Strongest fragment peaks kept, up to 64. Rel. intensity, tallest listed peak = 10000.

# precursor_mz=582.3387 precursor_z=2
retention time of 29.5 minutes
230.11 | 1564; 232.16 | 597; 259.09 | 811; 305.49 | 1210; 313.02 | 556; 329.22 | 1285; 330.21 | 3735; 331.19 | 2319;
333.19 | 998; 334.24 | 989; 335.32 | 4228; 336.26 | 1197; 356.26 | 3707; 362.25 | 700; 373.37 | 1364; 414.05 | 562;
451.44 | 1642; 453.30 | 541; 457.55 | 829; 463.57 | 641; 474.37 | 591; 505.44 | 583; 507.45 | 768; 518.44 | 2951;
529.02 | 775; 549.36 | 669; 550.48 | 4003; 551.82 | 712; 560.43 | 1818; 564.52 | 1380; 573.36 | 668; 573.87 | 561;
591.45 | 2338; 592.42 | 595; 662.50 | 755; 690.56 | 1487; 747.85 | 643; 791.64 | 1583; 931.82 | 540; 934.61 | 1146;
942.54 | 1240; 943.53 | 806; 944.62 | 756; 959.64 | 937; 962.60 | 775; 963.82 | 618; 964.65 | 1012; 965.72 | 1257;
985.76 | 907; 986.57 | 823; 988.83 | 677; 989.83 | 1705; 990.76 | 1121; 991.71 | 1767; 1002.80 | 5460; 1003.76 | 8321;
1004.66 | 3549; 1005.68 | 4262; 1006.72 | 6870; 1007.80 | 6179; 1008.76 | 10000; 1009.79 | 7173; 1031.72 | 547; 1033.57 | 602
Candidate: [TMTpro]-GTQVTPTR
ID confidence: 0.90
Other possibilities: -
PTMs: a TMTpro tag on the N-terminus | Calculated mass: 1162.6631 Da | Error: -0.2 ppm | Backbone bonds with an ion: 5 of 7 | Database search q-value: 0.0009 | Protein: XK-related protein 6 (Xkr6, E9Q6C8) | Location: 535-542 | Protein's organism: Mus musculus | Residues the ladder does not order: T2-Q3, P6-T7
Marked peaks: 362.25 is b1, 373.37 is y3, 474.37 is y4, 591.45 is b3, 592.42 is b3 isotope, 662.50 is a4, 690.56 is b4, 791.64 is b5, 989.83 is b7, 990.76 is b7 isotope

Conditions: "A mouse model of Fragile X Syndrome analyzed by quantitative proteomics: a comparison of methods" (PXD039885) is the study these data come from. Derived from Mus musculus. Sample conditions: material: cerebellum; tmt mix: wild type and Fmr1 knockout. The proteins underwent trypsin digestion. Measured on Orbitrap Eclipse (HCD). Low-resolution MS/MS; allow 0.5 m/z on fragment masses.